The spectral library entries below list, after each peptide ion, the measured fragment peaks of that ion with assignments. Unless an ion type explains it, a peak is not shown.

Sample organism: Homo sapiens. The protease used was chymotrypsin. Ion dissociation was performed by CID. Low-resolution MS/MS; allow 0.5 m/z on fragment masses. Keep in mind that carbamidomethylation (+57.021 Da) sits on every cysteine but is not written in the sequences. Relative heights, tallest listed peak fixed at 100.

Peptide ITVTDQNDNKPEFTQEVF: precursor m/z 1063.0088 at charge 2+
859.46 <19> (a8)
887.45 <13> (b8)
930.92 <43> (b16^2)
980.81 <100> (b17^2)
996.50 <40> (y8)
997.48 <27> (y8 iso1)
1001.42 <14> (b9)
1111.60 <12> (b10-18)
1112.48 <12> (b10-17)
1129.59 <31> (b10)
1130.56 <22> (b10 iso1)
1238.66 <11> (y10)
1355.65 <15> (b12)
1356.67 <12> (b12 iso1)
1502.70 <20> (b13)
1503.69 <19> (b13 iso1)
ID confidence: secure, 99%

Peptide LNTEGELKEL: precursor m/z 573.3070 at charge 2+
228.17 <10> (b2)
243.16 <23> (y2-18)
261.15 <8> (y2)
329.17 <3> (b3)
389.28 <12> (y3)
390.25 <3> (y3 iso1)
440.21 <4> (b4-18)
443.24 <23> (b8^2)
458.20 <5> (b4)
484.33 <3> (y4-18)
502.37 <8> (y4)
503.41 <3> (y4 iso1)
507.73 <27> (b9^2 or y9-18^2)
564.59 <100> (precursor-18^2)
626.34 <4> (b6-18)
644.28 <4> (b6)
688.38 <17> (y6)
689.36 <9> (y6 iso1)
739.40 <5> (b7-18)
740.37 <13> (b7-17)
741.36 <6> (b7-17 iso1)
757.38 <6> (b7)
817.44 <7> (y7)
885.49 <23> (b8)
886.48 <16> (b8 iso1)
900.46 <3> (y8-18)
901.47 <6> (y8-17)
918.50 <26> (y8)
919.48 <19> (y8 iso1)
1014.54 <13> (b9)
1032.55 <3> (y9)
ID confidence: secure, 99%

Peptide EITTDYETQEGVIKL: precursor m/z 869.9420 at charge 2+
260.18 <22> (y2)
326.13 <9> (b3-18)
373.35 <39> (y3)
472.25 <6> (y4)
529.39 <22> (y5)
542.22 <11> (b5-18)
658.39 <17> (y6)
705.24 <22> (b6-18)
723.39 <13> (b6)
749.07 <34> (y13^2)
834.27 <17> (b7-18)
861.02 <16> (precursor-18^2)
887.56 <47> (y8)
888.55 <10> (y8 iso1)
935.43 <6> (b8-18)
953.54 <8> (b8)
1016.54 <43> (y9)
1017.43 <15> (y9 iso1)
1063.44 <16> (b9-18)
1081.50 <16> (b9)
1179.62 <48> (y10)
1180.73 <11> (y10 iso1)
1192.44 <13> (b10-18)
1210.51 <9> (b10)
1211.46 <5> (b10 iso1)
1249.64 <8> (b11-18)
1267.43 <12> (b11)
1294.66 <21> (y11)
1295.66 <7> (y11 iso1)
1348.57 <32> (b12-18)
1366.59 <48> (b12)
1367.60 <19> (b12 iso1)
1395.71 <26> (y12)
1461.64 <39> (b13-18)
1479.73 <100> (b13)
1480.69 <33> (b13 iso1)
1496.75 <11> (y13)
ID confidence: secure, 99%

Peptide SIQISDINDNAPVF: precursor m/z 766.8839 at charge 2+
329.26 <20> (b3)
362.22 <58> (y3)
363.21 <5> (y3 iso1)
415.16 <7> (y4-18)
433.29 <11> (y4)
442.30 <27> (b4)
511.28 <4> (b5-18)
529.30 <14> (b5)
547.29 <5> (y5)
626.31 <18> (b6-18)
644.36 <20> (b6)
662.23 <26> (y6)
663.37 <4> (y6 iso1)
729.41 <7> (a7)
739.44 <33> (b7-18)
757.47 <59> (b7)
758.51 <11> (b7 iso1)
776.34 <23> (y7)
777.33 <5> (y7 iso1)
853.46 <4> (b8-18)
854.47 <7> (b8-17)
871.45 <24> (b8)
889.42 <23> (y8)
890.39 <7> (y8 iso1)
986.48 <9> (b9)
1004.48 <28> (y9)
1005.52 <7> (y9 iso1)
1074.49 <7> (y10-17)
1091.52 <56> (y10)
1092.49 <13> (y10 iso1)
1100.51 <17> (b10)
1101.48 <5> (b10 iso1)
1153.54 <11> (b11-18)
1154.52 <23> (b11-17)
1155.55 <5> (b11-17 iso1)
1171.56 <100> (b11)
1172.54 <26> (b11 iso1)
1204.57 <12> (y11)
1205.58 <4> (y11 iso1)
1367.69 <7> (b13)
ID confidence: secure, 99%